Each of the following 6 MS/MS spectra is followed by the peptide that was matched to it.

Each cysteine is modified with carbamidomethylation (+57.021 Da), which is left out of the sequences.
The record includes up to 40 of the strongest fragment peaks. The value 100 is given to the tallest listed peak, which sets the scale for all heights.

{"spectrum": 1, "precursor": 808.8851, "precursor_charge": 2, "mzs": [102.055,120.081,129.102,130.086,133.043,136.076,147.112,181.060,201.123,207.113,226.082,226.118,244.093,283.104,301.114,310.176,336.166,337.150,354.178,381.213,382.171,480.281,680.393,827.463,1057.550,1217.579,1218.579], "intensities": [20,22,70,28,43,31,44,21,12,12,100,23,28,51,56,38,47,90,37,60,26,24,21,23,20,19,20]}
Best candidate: ENGVCTEFSLVAYK
Estimated confidence: very high
Fragment annotation:
| m/z | ion |
|---|---|
| 102.055 | a1 |
| 120.081 | imm(F) |
| 129.102 | y1-H2O |
| 130.086 | y1-NH3 |
| 133.043 | imm(C(cam)) |
| 136.076 | imm(Y) |
| 147.112 | y1 |
| 201.123 | internal-SL |
| 226.082 | b2-H2O |
| 244.093 | b2 |
| 283.104 | b3-H2O |
| 301.114 | b3 |
| 310.176 | y2 |
| 381.213 | y3 |
| 382.171 | b4-H2O |
| 480.281 | y4 |
| 680.393 | y6 |
| 827.463 | y7 |
| 1057.550 | y9 |
| 1217.579 | y10 |
| 1218.579 | y10 isotope |

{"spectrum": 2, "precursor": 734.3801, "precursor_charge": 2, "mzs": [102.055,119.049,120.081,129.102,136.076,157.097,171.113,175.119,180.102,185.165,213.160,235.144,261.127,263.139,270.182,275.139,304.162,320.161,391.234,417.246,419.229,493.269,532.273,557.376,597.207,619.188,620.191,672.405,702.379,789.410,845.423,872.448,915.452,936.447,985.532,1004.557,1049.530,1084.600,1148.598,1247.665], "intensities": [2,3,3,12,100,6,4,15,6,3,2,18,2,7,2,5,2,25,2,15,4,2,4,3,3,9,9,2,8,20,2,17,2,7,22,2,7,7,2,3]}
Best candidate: GVYVLM(+15.99)SGLDLER
Estimated confidence: very high
Fragment annotation:
| m/z | ion |
|---|---|
| 102.055 | imm(E) |
| 129.102 | a2 |
| 136.076 | imm(Y) |
| 157.097 | b2 |
| 171.113 | internal-GL |
| 175.119 | y1 |
| 185.165 | internal-VL-CO |
| 213.160 | internal-VL |
| 235.144 | internal-VY-CO |
| 261.127 | internal-LM(+15.99) |
| 263.139 | internal-VY |
| 304.162 | y2 |
| 320.161 | b3 |
| 391.234 | a4 |
| 417.246 | y3 |
| 419.229 | b4 |
| 532.273 | y4 |
| 702.379 | y6 |
| 789.410 | y7 |
| 872.448 | y8-CH4SO |
| 936.447 | y8 |
| 985.532 | y9-CH4SO |
| 1049.530 | y9 |
| 1084.600 | y10-CH4SO |
| 1148.598 | y10 |
| 1247.665 | y11-CH4SO |

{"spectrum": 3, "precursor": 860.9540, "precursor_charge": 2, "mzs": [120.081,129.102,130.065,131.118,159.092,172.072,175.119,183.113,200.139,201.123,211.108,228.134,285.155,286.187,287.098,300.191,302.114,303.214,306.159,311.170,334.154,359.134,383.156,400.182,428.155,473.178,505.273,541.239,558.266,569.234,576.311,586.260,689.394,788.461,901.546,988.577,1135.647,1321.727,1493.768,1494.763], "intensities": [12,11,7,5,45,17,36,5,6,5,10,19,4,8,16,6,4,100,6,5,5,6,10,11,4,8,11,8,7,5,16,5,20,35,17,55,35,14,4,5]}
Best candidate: LNGDWFSIVLASDKR
Estimated confidence: very high
Fragment annotation:
| m/z | ion |
|---|---|
| 120.081 | imm(F) |
| 159.092 | imm(W) |
| 172.072 | internal-NG |
| 175.119 | y1 |
| 183.113 | internal-SI-H2O |
| 200.139 | a2 |
| 201.123 | internal-SI |
| 211.108 | b2-NH3 |
| 228.134 | b2 |
| 285.155 | b3 |
| 286.187 | y2-NH3 |
| 287.098 | internal-NGD |
| 300.191 | internal-SIV |
| 302.114 | internal-DW |
| 303.214 | y2 |
| 306.159 | internal-WF-CO |
| 334.154 | internal-WF |
| 359.134 | internal-GDW |
| 383.156 | b4-NH3 |
| 400.182 | b4 |
| 473.178 | internal-NGDW |
| 505.273 | y4 |
| 558.266 | a5 |
| 569.234 | b5-NH3 |
| 576.311 | y5 |
| 586.260 | b5 |
| 689.394 | y6 |
| 788.461 | y7 |
| 901.546 | y8 |
| 988.577 | y9 |
| 1135.647 | y10 |
| 1321.727 | y11 |
| 1493.768 | y13 |
| 1494.763 | y13 isotope |

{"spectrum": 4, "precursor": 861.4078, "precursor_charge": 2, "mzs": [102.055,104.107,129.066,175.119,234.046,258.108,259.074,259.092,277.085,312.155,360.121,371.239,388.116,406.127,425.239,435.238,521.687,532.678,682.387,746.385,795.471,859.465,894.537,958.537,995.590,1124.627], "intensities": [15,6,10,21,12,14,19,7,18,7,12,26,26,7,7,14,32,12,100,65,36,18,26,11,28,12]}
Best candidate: GAEEM(+15.99)ETVIPVDIM(+15.99)R
Estimated confidence: very high
Fragment annotation:
| m/z | ion |
|---|---|
| 102.055 | imm(E) |
| 129.066 | b2 |
| 175.119 | y1 |
| 258.108 | b3 |
| 312.155 | internal-PVD |
| 371.239 | y3-CH4SO |
| 388.116 | internal-EEM(+15.99)-H2O |
| 406.127 | internal-EEM(+15.99) |
| 425.239 | internal-IPVD |
| 435.238 | y3 |
| 682.387 | y6-CH4SO |
| 746.385 | y6 |
| 795.471 | y7-CH4SO |
| 859.465 | y7 |
| 894.537 | y8-CH4SO |
| 958.537 | y8 |
| 995.590 | y9-CH4SO |
| 1124.627 | y10-CH4SO |

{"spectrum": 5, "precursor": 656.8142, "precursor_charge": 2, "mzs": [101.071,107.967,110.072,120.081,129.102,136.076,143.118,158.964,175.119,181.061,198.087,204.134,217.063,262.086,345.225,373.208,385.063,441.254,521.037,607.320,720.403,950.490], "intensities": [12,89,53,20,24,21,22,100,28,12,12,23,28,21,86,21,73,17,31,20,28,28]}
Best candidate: M(+15.99)NTTEIFDGIR
Estimated confidence: very high
Fragment annotation:
| m/z | ion |
|---|---|
| 120.081 | imm(F) |
| 175.119 | y1 |
| 198.087 | b2-CH4SO |
| 262.086 | b2 |
| 345.225 | y3 |
| 607.320 | y5 |
| 720.403 | y6 |
| 950.490 | y8 |

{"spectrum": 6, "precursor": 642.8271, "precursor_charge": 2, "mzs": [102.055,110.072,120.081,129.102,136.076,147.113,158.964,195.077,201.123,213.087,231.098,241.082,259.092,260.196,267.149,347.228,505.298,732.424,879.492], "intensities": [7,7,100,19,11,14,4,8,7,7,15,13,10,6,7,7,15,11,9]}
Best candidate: EEFFNLGTSIK
Estimated confidence: very high
Fragment annotation:
| m/z | ion |
|---|---|
| 102.055 | a1 |
| 120.081 | imm(F) |
| 129.102 | y1-H2O |
| 147.113 | y1 |
| 201.123 | internal-SI |
| 231.098 | a2 |
| 241.082 | b2-H2O |
| 259.092 | b2 |
| 260.196 | y2 |
| 347.228 | y3 |
| 505.298 | y5 |
| 732.424 | y7 |
| 879.492 | y8 |

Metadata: Sample source (organism): Rattus norvegicus. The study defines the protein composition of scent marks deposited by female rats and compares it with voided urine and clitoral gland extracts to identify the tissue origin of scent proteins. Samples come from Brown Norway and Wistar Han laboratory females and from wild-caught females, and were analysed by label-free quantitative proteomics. Protein digestion was performed with trypsin.